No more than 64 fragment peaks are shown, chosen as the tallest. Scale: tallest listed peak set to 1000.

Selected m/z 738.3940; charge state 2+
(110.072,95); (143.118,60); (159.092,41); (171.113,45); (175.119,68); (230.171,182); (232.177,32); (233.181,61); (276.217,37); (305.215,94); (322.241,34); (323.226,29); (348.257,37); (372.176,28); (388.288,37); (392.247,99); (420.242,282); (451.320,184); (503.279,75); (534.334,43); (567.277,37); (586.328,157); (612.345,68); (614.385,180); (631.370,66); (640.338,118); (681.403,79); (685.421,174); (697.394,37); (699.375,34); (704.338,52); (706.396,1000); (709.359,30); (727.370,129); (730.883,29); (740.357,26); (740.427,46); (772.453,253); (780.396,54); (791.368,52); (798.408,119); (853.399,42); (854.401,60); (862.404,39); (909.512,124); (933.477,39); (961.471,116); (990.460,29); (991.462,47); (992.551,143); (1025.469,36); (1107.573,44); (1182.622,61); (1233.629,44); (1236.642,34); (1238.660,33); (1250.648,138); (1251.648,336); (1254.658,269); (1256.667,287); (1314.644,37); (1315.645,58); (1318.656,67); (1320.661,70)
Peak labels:
* 451.32 = y1+ +K[TMTpro]
* 614.39 = y2+ +Y
* 685.42 = y3+ +A
* 772.45 = y4+ +S
* 909.51 = y5+ +H
* 420.24 = b1+ +[TMTpro]-D
* 567.28 = b2+ +M[Oxidation]
* 704.34 = b3+ +H
* 791.37 = b4+ +S
* 862.40 = b5+ +A
* 1025.47 = b6+ +Y
* 992.55 = y6-CH4SO+
* 503.28 = b2-CH4SO+
* 640.34 = b3-CH4SO+
* 727.37 = b4-CH4SO+
* 798.41 = b5-CH4SO+
* 961.47 = b6-CH4SO+
* 392.25 = a1+
* 706.40 = p-CH4SO++
* 110.07 = H immonium
* 305.22 = intact tag
Proposed sequence: [TMTpro]-DM[Oxidation]HSAYK[TMTpro]
Posterior probability: 99%
Mods: a TMTpro tag on the N-terminus, oxidation on M2 and a TMTpro tag on K7; Calculated monoisotopic mass: 1474.7735 Da; Error: -0.1 ppm; Matched intensity: 53%; Bonds covered: 6 of 6; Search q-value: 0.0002; From protein: U1 small nuclear ribonucleoprotein 70 kDa (SNRNP70, P08621); Species: Homo sapiens; Observed mass: 1474.773 Da; Residues whose order the peaks leave open: none

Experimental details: Conditions of this sample: organism: Homo sapiens; influenza A virus; strain: A549; material: cells; fraction: F13. The peptides result from digestion with trypsin. Fragmentation by HCD.